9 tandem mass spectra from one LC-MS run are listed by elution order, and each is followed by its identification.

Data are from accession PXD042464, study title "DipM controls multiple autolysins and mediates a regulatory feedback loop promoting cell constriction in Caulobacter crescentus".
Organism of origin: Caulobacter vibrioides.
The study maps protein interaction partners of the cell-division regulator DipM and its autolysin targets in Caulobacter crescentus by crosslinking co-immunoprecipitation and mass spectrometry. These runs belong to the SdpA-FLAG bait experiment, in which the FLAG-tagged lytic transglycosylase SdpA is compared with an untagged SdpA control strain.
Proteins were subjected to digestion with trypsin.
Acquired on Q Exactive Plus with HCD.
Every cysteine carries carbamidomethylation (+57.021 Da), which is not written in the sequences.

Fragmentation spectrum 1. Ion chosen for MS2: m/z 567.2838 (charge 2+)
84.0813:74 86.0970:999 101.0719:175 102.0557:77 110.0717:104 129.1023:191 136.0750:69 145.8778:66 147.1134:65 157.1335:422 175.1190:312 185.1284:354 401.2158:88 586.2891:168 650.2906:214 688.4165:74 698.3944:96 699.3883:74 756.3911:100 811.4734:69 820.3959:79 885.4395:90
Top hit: LAEGLGM(+15.99)AAER (confidence 0.90)
Matched intensity: 64%; Protein: Acetolactate synthase (CCNA_00397, A0A0H3C5S6)
Annotation:
ion	m/z
L/I immonium	86.10
E immonium	102.06
a2+	157.13
y1+	175.12
b2+	185.13
y6+	650.29
y8+	820.40
y9-CH4SO+	885.44

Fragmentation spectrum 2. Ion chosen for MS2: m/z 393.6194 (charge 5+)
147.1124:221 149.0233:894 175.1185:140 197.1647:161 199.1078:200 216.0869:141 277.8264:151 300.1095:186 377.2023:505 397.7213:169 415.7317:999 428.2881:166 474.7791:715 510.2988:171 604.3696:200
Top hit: KIVIEHLDADPEKVTEK (confidence 0.90)
Matched intensity: 56%; Protein: Acyl carrier protein (acpP, B8GVP4)
Annotation:
ion	m/z
y1+	147.11
y3+	377.20
y7++	415.73
b8++	474.78
b9++	510.30
y5+	604.37

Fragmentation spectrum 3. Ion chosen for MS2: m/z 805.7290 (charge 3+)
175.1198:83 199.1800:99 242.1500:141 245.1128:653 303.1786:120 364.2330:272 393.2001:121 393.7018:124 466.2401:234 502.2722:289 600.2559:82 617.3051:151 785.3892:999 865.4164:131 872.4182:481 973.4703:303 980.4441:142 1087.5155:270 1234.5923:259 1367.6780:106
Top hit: LLHGDMDKATVFNTSPADQAQR (confidence 0.90)
Matched intensity: 71%; Protein: 1-(5-phosphoribosyl)-5-[(5-phosphoribosylamino)methylideneamino] imidazole-4-carboxamide isomerase (hisA, Q9A230)
Annotation:
ion	m/z
y1+	175.12
a2+	199.18
y2+	303.18
b3+	364.23
y7++	393.20
y7++ 13C	393.70
y4+	502.27
y5+	617.31
y7+	785.39
y8+	872.42
y9+	973.47
y10+	1087.52
y11+	1234.59

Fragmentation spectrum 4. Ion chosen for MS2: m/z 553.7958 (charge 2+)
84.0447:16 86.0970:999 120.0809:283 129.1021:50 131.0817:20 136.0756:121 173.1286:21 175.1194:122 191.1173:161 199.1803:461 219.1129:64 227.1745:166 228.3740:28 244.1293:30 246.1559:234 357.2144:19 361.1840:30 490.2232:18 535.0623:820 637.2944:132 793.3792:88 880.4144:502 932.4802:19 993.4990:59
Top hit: ILSGVFEDAR (confidence 0.99)
Matched intensity: 71%; Protein: Chorismate synthase (aroC, B8H3W7)
Annotation:
ion	m/z
E-H2O immonium	84.04
L/I immonium	86.10
F immonium	120.08
y1+	175.12
a2+	199.18
b2+	227.17
internal SGV	244.13
y2+	246.16
internal LSGV	357.21
y3+	361.18
y4+	490.22
y5+	637.29
y7+	793.38
y8+	880.41
b9+	932.48
y9+	993.50

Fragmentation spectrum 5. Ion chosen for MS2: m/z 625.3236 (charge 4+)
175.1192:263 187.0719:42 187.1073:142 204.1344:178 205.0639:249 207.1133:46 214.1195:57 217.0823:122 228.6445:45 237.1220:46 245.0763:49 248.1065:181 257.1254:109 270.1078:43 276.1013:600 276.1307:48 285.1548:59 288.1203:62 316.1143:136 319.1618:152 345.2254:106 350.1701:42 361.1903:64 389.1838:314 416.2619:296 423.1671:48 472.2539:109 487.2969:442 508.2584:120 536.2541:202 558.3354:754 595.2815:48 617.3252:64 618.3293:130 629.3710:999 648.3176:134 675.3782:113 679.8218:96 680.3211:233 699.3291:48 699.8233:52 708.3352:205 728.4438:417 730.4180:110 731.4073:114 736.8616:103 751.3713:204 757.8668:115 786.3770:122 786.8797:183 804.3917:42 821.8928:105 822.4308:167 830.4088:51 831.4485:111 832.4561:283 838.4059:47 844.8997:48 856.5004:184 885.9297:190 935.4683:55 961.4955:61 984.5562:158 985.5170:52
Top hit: HKDVDGVSFTGSQGVGAQVAAAAVAR (confidence 0.99)
Matched intensity: 55%; Protein: Alpha-ketoglutaric semialdehyde dehydrogenase xylA (xylA, A0A0H3C801)
Annotation:
ion	m/z
y1+	175.12
internal VS	187.11
internal GVG	214.12
internal GAQ	257.13
internal QGV	285.15
y3+	345.23
y4+	416.26
y5+	487.30
y6+	558.34
b5+	595.28
y7+	629.37
b13++	679.82
b14-H2O++	699.33
b14-NH3++	699.82
b14++	708.34
y8+	728.44
b7+	751.37
b15++	757.87
b16++	786.38
b16++ 13C	786.88
b17++	821.89
y18-NH3++	822.43
b8+	838.41
y9+	856.50
b18++	885.93
b19++	935.47
y11+	984.56

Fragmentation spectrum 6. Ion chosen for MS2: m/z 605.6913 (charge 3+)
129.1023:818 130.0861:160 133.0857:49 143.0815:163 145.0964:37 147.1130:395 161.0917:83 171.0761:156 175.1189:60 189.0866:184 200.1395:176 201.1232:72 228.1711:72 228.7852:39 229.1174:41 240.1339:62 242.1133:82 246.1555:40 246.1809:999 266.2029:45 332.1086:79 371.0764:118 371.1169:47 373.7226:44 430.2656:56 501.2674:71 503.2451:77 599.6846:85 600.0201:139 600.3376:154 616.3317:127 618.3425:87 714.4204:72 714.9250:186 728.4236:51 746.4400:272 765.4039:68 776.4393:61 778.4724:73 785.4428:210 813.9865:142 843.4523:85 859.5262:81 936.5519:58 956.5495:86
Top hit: (+42.01)-RPKPVAAPINALADLAR (confidence 0.90)
Matched intensity: 11%; Protein: WecE-family pyridoxal phosphate-dependent enzyme (CCNA_03291, A0A0H3CCR7)
Annotation:
ion	m/z
y1+	175.12
y2+	246.16
b8++	430.27
parent-H2O+++	599.68
parent-NH3+++	600.02
b15-H2O++	776.44
y8+	843.45
b8+	859.53
y9+	956.55

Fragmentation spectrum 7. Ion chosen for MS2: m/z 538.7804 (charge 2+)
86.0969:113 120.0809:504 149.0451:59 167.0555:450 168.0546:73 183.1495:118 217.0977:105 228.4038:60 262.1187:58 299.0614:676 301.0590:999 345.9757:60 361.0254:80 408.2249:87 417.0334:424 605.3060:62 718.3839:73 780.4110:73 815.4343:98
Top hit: FNPLANWSK (confidence 0.90)
Matched intensity: 24%; Protein: Adenosine 5'-phosphosulfate reductase (cysH, A0A0H3C7B1)
Annotation:
ion	m/z
L/I immonium	86.10
F immonium	120.08
b2+	262.12
y7++	408.22
y5+	605.31
y6+	718.38
y7+	815.43

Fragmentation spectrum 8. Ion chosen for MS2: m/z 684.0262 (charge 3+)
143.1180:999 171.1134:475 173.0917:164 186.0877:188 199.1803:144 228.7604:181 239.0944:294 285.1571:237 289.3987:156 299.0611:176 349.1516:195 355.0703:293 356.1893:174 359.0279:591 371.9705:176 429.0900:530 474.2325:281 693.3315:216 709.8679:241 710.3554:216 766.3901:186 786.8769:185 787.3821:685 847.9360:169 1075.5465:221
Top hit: GLNAYILETPDKAIDM(+15.99)AAK (confidence 0.90)
Matched intensity: 37%; Protein: Glutamyl-tRNA(Gln) amidotransferase subunit A (gatA, B8GZJ5)
Annotation:
ion	m/z
a2+	143.12
b2+	171.11
b3+	285.16
internal NAY	349.15
b4+	356.19
y13++	709.87
y15++	847.94
y10+	1075.55

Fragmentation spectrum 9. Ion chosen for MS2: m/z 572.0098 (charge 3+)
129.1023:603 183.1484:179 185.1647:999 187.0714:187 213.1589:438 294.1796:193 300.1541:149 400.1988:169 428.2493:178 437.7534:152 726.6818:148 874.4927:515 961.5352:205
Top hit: VLIADKLSPAAVEIFK (confidence 0.90)
Matched intensity: 88%; Protein: D-3-phosphoglycerate dehydrogenase (CCNA_03322, A0A0H3CCT7)
Annotation:
ion	m/z
y1-H2O+	129.10
a2+	185.16
internal AD	187.07
b2+	213.16
y2+	294.18
internal IAD	300.15
internal IADK	428.25
y8++	437.75
y8+	874.49
y9+	961.54